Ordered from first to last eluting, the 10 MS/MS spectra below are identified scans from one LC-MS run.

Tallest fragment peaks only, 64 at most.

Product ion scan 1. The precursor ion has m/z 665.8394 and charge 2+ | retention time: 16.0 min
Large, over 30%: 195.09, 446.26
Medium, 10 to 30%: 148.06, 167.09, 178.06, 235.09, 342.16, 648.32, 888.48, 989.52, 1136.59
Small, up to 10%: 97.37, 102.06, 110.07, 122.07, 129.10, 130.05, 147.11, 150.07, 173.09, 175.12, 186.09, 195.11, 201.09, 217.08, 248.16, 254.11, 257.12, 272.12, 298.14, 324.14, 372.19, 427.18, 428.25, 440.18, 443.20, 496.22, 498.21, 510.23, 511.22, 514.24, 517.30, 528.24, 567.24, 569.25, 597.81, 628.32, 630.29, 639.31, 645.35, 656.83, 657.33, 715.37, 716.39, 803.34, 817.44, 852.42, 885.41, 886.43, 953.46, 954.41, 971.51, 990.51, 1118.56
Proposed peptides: {"GHFTATAQAPTTK": 0.99}
Fragment annotation: b2+ at 195.09 | y4+ at 446.26 | y11+ at 1136.59 | b3+ at 342.16 | y10+ at 989.52 | a2+ at 167.09 | y9+ at 888.48 | y8+ at 817.44 | y5+ at 517.30 | y2+ at 248.16 | p-NH3++ at 657.33 | imm. H at 110.07 | y7+ at 716.39 | b9+ at 885.41 | p-H2O++ at 656.83 | b4+ at 443.20 | y6+ at 645.35 | y1+ at 147.11 | b5-H2O+ at 496.22 | b3-H2O+ at 324.14 | y4-H2O+ at 428.25 | y6-NH3+ at 628.32 | y10-H2O+ at 971.51 | b5+ at 514.24 | y1-H2O+ at 129.10 | internal-TA at 173.09 | internal-ATAQ at 372.19

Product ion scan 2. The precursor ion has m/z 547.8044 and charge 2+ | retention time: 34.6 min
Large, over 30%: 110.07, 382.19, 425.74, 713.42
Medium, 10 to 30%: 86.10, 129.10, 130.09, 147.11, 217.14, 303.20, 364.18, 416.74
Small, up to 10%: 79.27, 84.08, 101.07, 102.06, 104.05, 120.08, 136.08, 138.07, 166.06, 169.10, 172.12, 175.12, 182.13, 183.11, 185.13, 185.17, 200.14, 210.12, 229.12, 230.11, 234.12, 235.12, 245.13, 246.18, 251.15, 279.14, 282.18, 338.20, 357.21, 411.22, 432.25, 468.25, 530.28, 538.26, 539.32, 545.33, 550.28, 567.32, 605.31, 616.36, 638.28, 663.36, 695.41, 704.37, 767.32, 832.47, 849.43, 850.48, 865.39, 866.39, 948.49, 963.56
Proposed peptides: {"MLHPALEGVK": 0.99}
Fragment annotation: imm. H at 110.07 | y7+ at 713.42 | b3+ at 382.19 | y8++ at 425.74 | a2+ at 217.14 | y1+ at 147.11 | b3-H2O+ at 364.18 | y8-H2O++ at 416.74 | y1-H2O+ at 129.10 | y1-NH3+ at 130.09 | y3+ at 303.20 | imm. L/I at 86.10 | y8+ at 850.48 | imm. M at 104.05 | y7++ at 357.21 | internal-PALE at 411.22 | imm. K-NH3 at 84.08 | internal-LH at 251.15 | internal-PALEG at 468.25 | b8+ at 849.43 | internal-PALEGV at 567.32 | internal-HP at 235.12 | y6+ at 616.36 | y4+ at 432.25 | y5+ at 545.33 | internal-PAL at 282.18 | y8-H2O+ at 832.47 | b2+ at 245.13 | internal-PA at 169.10 | y2+ at 246.18 | b9+ at 948.49 | y7-H2O+ at 695.41 | y9+ at 963.56 | b5+ at 550.28 | imm. E at 102.06 | b6+ at 663.36 | internal-AL at 185.13

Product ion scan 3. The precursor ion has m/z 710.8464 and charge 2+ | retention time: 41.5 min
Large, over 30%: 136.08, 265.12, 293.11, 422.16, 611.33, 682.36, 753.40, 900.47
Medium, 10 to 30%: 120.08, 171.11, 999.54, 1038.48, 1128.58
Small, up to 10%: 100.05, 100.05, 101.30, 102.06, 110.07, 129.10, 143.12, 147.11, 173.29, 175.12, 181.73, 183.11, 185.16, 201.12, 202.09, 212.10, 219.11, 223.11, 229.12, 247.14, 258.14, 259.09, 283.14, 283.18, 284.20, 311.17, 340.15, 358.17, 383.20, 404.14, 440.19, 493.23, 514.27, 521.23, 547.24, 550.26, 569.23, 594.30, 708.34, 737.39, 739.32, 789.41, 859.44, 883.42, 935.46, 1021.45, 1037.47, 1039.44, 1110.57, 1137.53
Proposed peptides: {"YEEVFAAPNGPAR": 0.99}
Fragment annotation: y9+ at 900.47 | y6+ at 611.33 | b2+ at 293.11 | y8+ at 753.40 | b3+ at 422.16 | y7+ at 682.36 | a2+ at 265.12 | imm. Y at 136.08 | y10+ at 999.54 | y11+ at 1128.58 | imm. F at 120.08 | b4+ at 521.23 | internal-EV-CO at 201.12 | internal-EV at 229.12 | y6-NH3+ at 594.30 | y1+ at 175.12 | a4+ at 493.23 | internal-PN at 212.10 | internal-EE at 259.09 | b6+ at 739.32 | imm. E at 102.06 | y11-H2O+ at 1110.57 | b9+ at 1021.45 | y4-NH3+ at 383.20 | b3-H2O+ at 404.14 | internal-VF at 247.14 | y5+ at 514.27 | internal-FA at 219.11

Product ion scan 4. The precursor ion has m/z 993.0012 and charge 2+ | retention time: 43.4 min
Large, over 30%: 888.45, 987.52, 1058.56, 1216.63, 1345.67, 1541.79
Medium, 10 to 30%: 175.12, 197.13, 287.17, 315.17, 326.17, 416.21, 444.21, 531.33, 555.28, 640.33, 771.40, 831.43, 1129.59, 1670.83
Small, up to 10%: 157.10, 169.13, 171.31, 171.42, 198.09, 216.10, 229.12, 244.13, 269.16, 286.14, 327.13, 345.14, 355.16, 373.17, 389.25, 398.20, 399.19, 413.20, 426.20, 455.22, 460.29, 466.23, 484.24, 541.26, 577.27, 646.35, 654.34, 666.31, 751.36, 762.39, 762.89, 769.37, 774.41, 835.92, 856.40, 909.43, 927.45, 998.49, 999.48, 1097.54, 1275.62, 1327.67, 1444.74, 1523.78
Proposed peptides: {"ASGVEPVESAAVGGQDAATIR": 0.99}
Fragment annotation: y9+ at 888.45 | y16+ at 1541.79 | y11+ at 1058.56 | y13+ at 1216.63 | y14+ at 1345.67 | y10+ at 987.52 | a4+ at 287.17 | y12+ at 1129.59 | y16++ at 771.40 | internal-VEP at 326.17 | y5+ at 531.33 | b4+ at 315.17 | b5+ at 444.21 | y8+ at 831.43 | internal-PVESAA at 555.28 | a5+ at 416.21 | y1+ at 175.12 | b7+ at 640.33 | y17+ at 1670.83 | internal-PV at 197.13 | b5-H2O+ at 426.20 | y6+ at 646.35 | internal-PV-CO at 169.13 | b3-H2O+ at 198.09 | y15+ at 1444.74 | internal-SGVE at 373.17 | internal-PVESA at 484.24 | internal-PVES at 413.20 | b8+ at 769.37 | b3+ at 216.10 | y3+ at 389.25 | internal-SGV at 244.13 | b9+ at 856.40 | internal-VE at 229.12 | b10+ at 927.45 | internal-GV at 157.10 | y14-H2O+ at 1327.67 | y4+ at 460.29 | y16-NH3++ at 762.89 | internal-EPVE at 455.22 | b10-H2O+ at 909.43 | internal-GVE at 286.14 | y16-H2O+ at 1523.78 | b12+ at 1097.54 | y16-H2O++ at 762.39 | b8-H2O+ at 751.36 | y17++ at 835.92 | b6+ at 541.26 | y7+ at 774.41

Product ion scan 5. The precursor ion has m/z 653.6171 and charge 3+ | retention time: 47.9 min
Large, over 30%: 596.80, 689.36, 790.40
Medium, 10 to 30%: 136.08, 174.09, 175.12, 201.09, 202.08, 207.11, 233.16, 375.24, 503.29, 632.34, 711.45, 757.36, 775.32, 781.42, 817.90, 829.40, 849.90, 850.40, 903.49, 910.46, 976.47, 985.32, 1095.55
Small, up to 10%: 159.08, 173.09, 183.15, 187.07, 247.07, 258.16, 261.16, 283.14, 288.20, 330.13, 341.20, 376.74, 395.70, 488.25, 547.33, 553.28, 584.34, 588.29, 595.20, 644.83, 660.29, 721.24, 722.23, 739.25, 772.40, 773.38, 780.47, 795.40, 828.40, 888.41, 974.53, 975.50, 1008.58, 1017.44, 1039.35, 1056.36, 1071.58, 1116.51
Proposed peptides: {"NSYDDGSMDALTGEQSIR": 0.99}
Fragment annotation: y7+ at 790.40 | y6+ at 689.36 | y1+ at 175.12 | imm. Y at 136.08 | y8+ at 903.49 | y4+ at 503.29 | y5+ at 632.34 | b2+ at 202.08 | a2+ at 174.09 | b9+ at 985.32 | y3+ at 375.24 | b7-H2O+ at 721.24 | y7++ at 395.70 | y9+ at 974.53 | internal-MD at 247.07 | b7+ at 739.25 | internal-TG at 159.08 | b10+ at 1056.36 | b7-NH3+ at 722.23 | internal-DA at 187.07 | y7-NH3+ at 773.38 | y2+ at 288.20 | y7-H2O+ at 772.40 | b5+ at 595.20

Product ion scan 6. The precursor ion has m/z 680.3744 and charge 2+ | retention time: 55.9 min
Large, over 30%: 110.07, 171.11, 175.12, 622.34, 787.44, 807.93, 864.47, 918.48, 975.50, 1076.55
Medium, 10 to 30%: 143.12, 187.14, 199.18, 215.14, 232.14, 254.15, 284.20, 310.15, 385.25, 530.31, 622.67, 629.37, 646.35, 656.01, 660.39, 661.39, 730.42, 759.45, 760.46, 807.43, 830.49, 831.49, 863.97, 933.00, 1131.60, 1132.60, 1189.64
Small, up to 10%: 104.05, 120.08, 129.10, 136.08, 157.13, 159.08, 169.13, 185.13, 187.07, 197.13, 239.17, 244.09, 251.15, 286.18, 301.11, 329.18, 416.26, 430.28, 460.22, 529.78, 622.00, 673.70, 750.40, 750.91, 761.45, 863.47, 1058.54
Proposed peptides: {"VAITGMGTVNALGR": 0.99}
Fragment annotation: y10+ at 975.50 | y11+ at 1076.55 | y8+ at 787.44 | b2+ at 171.11 | y1+ at 175.12 | y9+ at 918.48 | internal-IT at 215.14 | a2+ at 143.12 | b3+ at 284.20 | y7+ at 730.42 | y6+ at 629.37 | y5+ at 530.31 | y2+ at 232.14 | internal-IT-CO at 187.14 | y12+ at 1189.64 | b4+ at 385.25 | internal-TG at 159.08 | imm. M at 104.05 | internal-AI-CO at 157.13 | y4+ at 416.26 | internal-IT-H2O at 197.13 | internal-AIT at 286.18 | internal-AI at 185.13 | y11-H2O+ at 1058.54

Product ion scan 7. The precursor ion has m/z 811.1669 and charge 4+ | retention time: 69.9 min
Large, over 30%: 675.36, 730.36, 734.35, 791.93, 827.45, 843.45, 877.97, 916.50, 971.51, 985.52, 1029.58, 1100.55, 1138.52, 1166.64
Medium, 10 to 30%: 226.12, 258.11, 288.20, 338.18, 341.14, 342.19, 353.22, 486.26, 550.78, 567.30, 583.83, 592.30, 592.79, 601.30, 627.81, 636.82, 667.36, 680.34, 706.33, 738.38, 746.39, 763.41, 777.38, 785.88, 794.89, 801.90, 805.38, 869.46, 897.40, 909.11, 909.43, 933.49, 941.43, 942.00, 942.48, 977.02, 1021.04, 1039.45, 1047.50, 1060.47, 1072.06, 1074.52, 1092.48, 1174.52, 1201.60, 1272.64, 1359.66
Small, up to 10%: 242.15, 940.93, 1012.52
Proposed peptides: {"ANRPQYLQETASQTAGPYVHIGLAPGAAGFR": 0.99}
Fragment annotation: y10+ at 916.50 | y18++ at 877.97 | y17++ at 827.45 | y7+ at 675.36 | y16++ at 791.93 | y20++ at 985.52 | y12+ at 1166.64 | b8+ at 971.51 | b7+ at 843.45 | y11+ at 1029.58 | b6+ at 730.36 | b9+ at 1100.55 | y8+ at 746.39 | b10++ at 601.30 | b11+ at 1272.64 | y19-NH3++ at 933.49 | y21++ at 1021.04 | b10-NH3++ at 592.79 | y15++ at 763.41 | b14-H2O++ at 785.88 | b9++ at 550.78 | b8++ at 486.26 | b10-H2O++ at 592.30 | b11-H2O++ at 627.81 | b5+ at 567.30 | b10+ at 1201.60 | y19++ at 942.00 | b3+ at 342.19 | b12+ at 1359.66 | y7++ at 338.18 | b12++ at 680.34 | internal-QE at 258.11 | b14++ at 794.89 | b11++ at 636.82 | internal-PYVHIG at 667.36 | internal-PQ at 226.12 | y18-NH3++ at 869.46 | y21-NH3++ at 1012.52 | internal-LQ at 242.15

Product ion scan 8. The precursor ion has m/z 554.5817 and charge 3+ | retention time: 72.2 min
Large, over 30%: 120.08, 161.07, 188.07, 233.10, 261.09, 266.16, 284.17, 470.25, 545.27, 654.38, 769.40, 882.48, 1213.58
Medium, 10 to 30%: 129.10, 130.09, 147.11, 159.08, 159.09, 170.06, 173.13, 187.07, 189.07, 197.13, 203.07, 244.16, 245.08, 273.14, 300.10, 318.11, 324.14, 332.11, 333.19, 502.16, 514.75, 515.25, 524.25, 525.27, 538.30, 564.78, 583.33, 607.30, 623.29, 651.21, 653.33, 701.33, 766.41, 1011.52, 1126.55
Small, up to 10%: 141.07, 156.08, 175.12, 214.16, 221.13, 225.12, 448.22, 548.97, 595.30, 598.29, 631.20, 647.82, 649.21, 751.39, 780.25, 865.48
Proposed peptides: {"MEGMSDEIDALWHK": 0.99}
Fragment annotation: y6+ at 769.40 | a2+ at 233.10 | y2+ at 284.17 | y3+ at 470.25 | y5+ at 654.38 | y7+ at 882.48 | b2+ at 261.09 | y2-H2O+ at 266.16 | y10+ at 1213.58 | internal-GM-CO at 161.07 | b3+ at 318.11 | internal-WH at 324.14 | y10++ at 607.30 | y1+ at 147.11 | internal-EG at 187.07 | y4+ at 583.33 | internal-SDE at 332.11 | internal-GM at 189.07 | internal-SD at 203.07 | y1-H2O+ at 129.10 | b3-H2O+ at 300.10 | y8+ at 1011.52 | y9+ at 1126.55 | imm. W at 159.09 | y12++ at 701.33 | internal-DE at 245.08 | y1-NH3+ at 130.09 | internal-EG-CO at 159.08 | b6+ at 651.21 | b7+ at 780.25 | y6-H2O+ at 751.39 | y10-H2O++ at 598.29

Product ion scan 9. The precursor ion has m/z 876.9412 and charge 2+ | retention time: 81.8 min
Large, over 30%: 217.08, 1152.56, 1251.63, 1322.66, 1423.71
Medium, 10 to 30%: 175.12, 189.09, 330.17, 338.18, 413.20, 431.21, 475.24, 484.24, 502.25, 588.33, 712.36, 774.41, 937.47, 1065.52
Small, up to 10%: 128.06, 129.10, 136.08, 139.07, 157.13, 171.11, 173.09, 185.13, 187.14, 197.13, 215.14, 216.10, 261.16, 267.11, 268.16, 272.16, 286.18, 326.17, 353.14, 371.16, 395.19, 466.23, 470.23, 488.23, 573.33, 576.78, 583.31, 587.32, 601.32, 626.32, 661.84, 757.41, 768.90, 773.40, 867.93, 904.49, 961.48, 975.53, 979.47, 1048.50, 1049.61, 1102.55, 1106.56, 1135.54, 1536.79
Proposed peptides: {"SELTAVSQYWLHYR": 0.99}
Fragment annotation: y8+ at 1152.56 | y9+ at 1251.63 | b2+ at 217.08 | y10+ at 1322.66 | y11+ at 1423.71 | y6+ at 937.47 | y3+ at 475.24 | y5+ at 774.41 | b5-H2O+ at 484.24 | y7+ at 1065.52 | b3+ at 330.17 | y4+ at 588.33 | y2+ at 338.18 | b4-H2O+ at 413.20 | b5+ at 502.25 | y1+ at 175.12 | b4+ at 431.21 | y11++ at 712.36 | a2+ at 189.09 | imm. Y at 136.08 | internal-LT at 215.14 | b6+ at 601.32 | y12++ at 768.90 | y8-NH3+ at 1135.54 | b6-H2O+ at 583.31 | y10++ at 661.84 | internal-LTA-H2O at 268.16 | y8++ at 576.78 | y9++ at 626.32 | internal-TA at 173.09 | y12+ at 1536.79 | b9+ at 979.47 | p-H2O++ at 867.93 | internal-LT-H2O at 197.13 | internal-TAV at 272.16 | internal-AV at 171.11 | internal-SQ at 216.10 | internal-LT-CO at 187.14 | a6+ at 573.33 | internal-LTA at 286.18 | y7-NH3+ at 1048.50

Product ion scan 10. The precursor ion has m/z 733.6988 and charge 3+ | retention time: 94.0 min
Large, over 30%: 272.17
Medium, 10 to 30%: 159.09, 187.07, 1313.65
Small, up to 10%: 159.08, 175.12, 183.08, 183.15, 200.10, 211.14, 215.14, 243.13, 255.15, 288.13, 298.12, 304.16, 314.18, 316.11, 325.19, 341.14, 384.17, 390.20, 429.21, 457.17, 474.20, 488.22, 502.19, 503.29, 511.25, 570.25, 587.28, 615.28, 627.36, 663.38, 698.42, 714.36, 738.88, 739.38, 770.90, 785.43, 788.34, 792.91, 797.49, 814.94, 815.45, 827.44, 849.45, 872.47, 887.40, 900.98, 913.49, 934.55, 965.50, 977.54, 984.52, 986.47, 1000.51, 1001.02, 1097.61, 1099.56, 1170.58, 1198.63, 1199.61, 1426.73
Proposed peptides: {"GEEWLPDQFYHVVLVDPR": 0.99}
Fragment annotation: y2+ at 272.17 | b2+ at 187.07 | imm. W at 159.09 | b3+ at 316.11 | y1+ at 175.12 | y13++ at 792.91 | a2+ at 159.08 | internal-PDQFYH at 788.34 | b4+ at 502.19 | a5+ at 587.28 | a4+ at 474.20 | b5+ at 615.28 | y8+ at 934.55 | internal-PDQ at 341.14 | y2-NH3+ at 255.15 | internal-LP-CO at 183.15 | y14++ at 849.45 | y7+ at 797.49 | y6+ at 698.42 | internal-LP at 211.14 | internal-PDQF at 488.22 | y9+ at 1097.61

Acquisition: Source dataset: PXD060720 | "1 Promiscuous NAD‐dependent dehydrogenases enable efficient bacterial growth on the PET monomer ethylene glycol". The material is from Paracoccus denitrificans SD1. The sample: material: cells. enzyme=trypsin. Acquisition details: instrument Orbitrap Exploris 480, fragmentation HCD.